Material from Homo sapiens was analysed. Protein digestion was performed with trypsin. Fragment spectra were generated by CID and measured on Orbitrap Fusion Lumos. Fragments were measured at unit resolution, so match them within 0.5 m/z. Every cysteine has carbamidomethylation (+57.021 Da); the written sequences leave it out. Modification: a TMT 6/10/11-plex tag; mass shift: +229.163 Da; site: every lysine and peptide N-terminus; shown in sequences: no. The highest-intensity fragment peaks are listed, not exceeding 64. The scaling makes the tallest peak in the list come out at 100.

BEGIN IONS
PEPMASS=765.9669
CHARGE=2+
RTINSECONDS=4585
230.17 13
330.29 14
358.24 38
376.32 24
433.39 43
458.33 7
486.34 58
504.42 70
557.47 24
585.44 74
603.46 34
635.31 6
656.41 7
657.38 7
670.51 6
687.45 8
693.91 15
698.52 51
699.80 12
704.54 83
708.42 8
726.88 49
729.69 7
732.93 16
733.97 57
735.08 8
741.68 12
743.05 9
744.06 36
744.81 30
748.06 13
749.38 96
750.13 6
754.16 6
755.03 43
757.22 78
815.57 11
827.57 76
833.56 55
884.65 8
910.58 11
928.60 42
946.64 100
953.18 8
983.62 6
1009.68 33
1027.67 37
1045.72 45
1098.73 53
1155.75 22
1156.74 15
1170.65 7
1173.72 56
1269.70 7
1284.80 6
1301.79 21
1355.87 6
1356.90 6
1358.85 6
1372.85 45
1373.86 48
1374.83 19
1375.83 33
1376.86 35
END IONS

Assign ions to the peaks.
y(1)+ 376.32 | y(2)+ 433.39 | y(3)+ 504.42 | y(4)+ 603.46 | y(5)+ 704.54 | y(6)+ 833.56 | y(7)+ 946.64 | y(8)+ 1045.72 | y(9)+ 1173.72 | b(1)+ 358.24 | b(2)+ 486.34 | b(3)+ 585.44 | b(4)+ 698.52 | b(5)+ 827.57 | b(6)+ 928.60 | b(7)+ 1027.67 | b(8)+ 1098.73 | b(9)+ 1155.75 | y(5)-NH3+ 687.45 | y(6)-H2O+ 815.57 | b(6)-H2O+ 910.58 | b(7)-H2O+ 1009.68 | a(1)+ 330.29 | a(2)+ 458.33 | a(3)+ 557.47 | a(4)+ 670.51 | precursor-H2O++ 757.22

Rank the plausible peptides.
QQVLETVAGK (99%)

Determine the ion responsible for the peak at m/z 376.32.
m/z: 376.32 | Ion: y(1)+ | Description: the last residue (K), charge 1+

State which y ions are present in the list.
y1, y2, y3, y4, y5, y6, y7, y8 and y9.

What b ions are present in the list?
b1, b2, b3, b4, b5, b6, b7, b8 and b9.

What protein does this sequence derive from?
Vascular endothelial growth factor receptor 1 (FLT1, P17948), residues 341 to 350.